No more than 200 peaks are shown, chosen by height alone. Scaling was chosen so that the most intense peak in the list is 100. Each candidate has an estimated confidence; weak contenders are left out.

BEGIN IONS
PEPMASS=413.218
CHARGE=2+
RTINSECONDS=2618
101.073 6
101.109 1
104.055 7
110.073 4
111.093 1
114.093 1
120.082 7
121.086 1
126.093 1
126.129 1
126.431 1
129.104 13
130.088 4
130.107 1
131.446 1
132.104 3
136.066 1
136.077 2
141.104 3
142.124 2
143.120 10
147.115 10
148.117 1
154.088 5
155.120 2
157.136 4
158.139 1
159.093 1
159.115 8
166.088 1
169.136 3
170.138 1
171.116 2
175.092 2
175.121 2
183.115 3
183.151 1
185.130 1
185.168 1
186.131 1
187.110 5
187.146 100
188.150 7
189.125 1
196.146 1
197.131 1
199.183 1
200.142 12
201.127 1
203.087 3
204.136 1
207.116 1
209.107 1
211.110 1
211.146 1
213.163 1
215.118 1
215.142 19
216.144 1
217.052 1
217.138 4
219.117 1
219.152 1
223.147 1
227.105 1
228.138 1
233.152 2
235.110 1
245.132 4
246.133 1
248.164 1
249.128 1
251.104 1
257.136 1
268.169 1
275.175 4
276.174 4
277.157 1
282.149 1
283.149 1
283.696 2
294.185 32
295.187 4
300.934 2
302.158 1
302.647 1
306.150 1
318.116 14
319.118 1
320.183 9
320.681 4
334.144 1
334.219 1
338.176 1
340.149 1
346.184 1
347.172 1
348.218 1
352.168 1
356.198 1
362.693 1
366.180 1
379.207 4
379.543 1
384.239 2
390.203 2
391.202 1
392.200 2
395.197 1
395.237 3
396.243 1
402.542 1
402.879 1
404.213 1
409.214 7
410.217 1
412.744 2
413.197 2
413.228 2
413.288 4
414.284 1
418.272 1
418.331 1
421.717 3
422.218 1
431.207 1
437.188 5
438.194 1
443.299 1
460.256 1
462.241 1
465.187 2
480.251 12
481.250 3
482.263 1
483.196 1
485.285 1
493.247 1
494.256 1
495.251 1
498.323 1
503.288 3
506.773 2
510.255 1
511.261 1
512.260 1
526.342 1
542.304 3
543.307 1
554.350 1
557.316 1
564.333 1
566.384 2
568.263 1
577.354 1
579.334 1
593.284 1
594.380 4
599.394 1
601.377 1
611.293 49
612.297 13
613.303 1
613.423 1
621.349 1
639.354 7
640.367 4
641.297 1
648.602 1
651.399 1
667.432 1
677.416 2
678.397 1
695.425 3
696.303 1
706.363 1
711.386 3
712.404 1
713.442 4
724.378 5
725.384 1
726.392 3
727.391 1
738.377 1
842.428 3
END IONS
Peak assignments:
immonium K 101.109
immonium M 104.055
immonium F 120.082
immonium F 13C 121.086
y1-H2O 129.104
y1-NH3 130.088
y1-H2O 13C 130.107
y1 147.115
y1 13C 148.117
internal MA-CO 175.092
a2 187.146
a2 13C 188.150
b2-H2O 197.131
internal MA 203.087
b2 215.142
b2 13C 216.144
y2-H2O 276.174
y2-NH3 277.157
y2 294.185
y2 13C 295.187
y5 2+ 306.150
internal MAD 318.116
internal MAD 13C 319.118
internal ADF 334.144
b3 346.184
y6 2+ 362.693
y3-H2O 391.202
p-H2O 2+ 404.213
y3 409.214
y3 13C 410.217
y4-H2O 462.241
internal MADF 465.187
y4 480.251
y4 13C 481.250
y5-H2O 593.284
y5 611.293
y5 13C 612.297
y5 13C2 613.303
y6-H2O 706.363
y6 724.378
y6 13C 725.384
Match: TLMADFK
Reliability: firm
Other contenders: -
Modifications: none
Elemental formula: C37H60N8O11S
Monoisotopic mass: 824.4102 Da
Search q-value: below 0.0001
Stretches of unproven order: none
Further peaks fit a co-eluting peptide: NIGIMAHIDAGK/3 at m/z 413.89, with y2 204.136, b2 228.138, y3 275.175, y4 390.203, y5 503.288, y7 711.386, y8 842.428

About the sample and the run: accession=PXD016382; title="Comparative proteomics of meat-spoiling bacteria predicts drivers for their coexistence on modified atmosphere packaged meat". Recorded for this sample: material: bacterial cells; medium: meat simulation medium; time: exponential growth phase. Proteolysis: trypsin. Mass spectrometer Q Exactive HF-X, fragmentation HCD.